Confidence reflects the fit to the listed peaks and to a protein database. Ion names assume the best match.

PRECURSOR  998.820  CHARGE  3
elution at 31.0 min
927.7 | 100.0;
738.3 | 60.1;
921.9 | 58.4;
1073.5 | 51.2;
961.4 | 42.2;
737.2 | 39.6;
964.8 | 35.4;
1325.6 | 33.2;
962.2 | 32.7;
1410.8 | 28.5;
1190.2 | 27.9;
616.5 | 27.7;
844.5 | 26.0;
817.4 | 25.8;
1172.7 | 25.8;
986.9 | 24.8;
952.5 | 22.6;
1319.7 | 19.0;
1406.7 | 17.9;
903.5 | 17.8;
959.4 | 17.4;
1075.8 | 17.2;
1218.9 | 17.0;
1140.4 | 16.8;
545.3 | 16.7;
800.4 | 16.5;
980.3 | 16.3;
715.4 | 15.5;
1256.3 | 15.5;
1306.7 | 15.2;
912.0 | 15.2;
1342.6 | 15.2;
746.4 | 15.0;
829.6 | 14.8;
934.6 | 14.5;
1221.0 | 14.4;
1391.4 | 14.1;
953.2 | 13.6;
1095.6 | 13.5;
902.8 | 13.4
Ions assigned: 545.3 = y5, 616.5 = y6, 715.4 = y7, 829.6 = b17-H2O++, 844.5 = y8, 912.0 = b18++, 927.7 = y17++ or y27+++, 952.5 = b19-H2O++, 959.4 = y9, 961.4 = b19++ or y28+++, 1073.5 = y10, 1095.6 = y21++, 1140.4 = b22++, 1172.7 = y11, 1190.2 = b23++, 1221.0 = y23++, 1256.3 = y24++, 1306.7 = y25++, 1319.7 = y12, 1325.6 = b26++, 1342.6 = y26++, 1406.7 = y13, 1410.8 = b28++ or b15-H2O
Best match: LTPATAHLAAGHDATC[+57.0215]SFVNDEVAAEAVR, 0.99
Mods: carbamidomethylation on C16
Molecular formula: C127H200N38O44S
Explained intensity: 58%
Bond coverage: 15 of 28
Order taken from the database: L1-P3, H7-L8, A9-C16, A25-E26, A27-R29

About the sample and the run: Species in the dataset: Acetobacterium wieringae and Anaerotignum neopropionicum DSM 3847. Experimental condition: strain: Acetobacterium wieringae strain JM + Anaerotignum neopropionicum DSM 3847; material: cell pellet; treatment: carbon monoxide with 20 mM acetate; medium: basal medium with 1 mM formate, 0.1 g/L yeast extract, 20 mM acetate, CO/N2/CO2 (50:30:20) headspace; time: day 15; extract: SDS lysate, in-gel trypsin digest; fraction: gel slice 3. Protease: trypsin. Spectra were acquired by CID fragmentation; the instrument was LTQ Orbitrap. Low-resolution MS/MS; allow 0.5 m/z on fragment masses.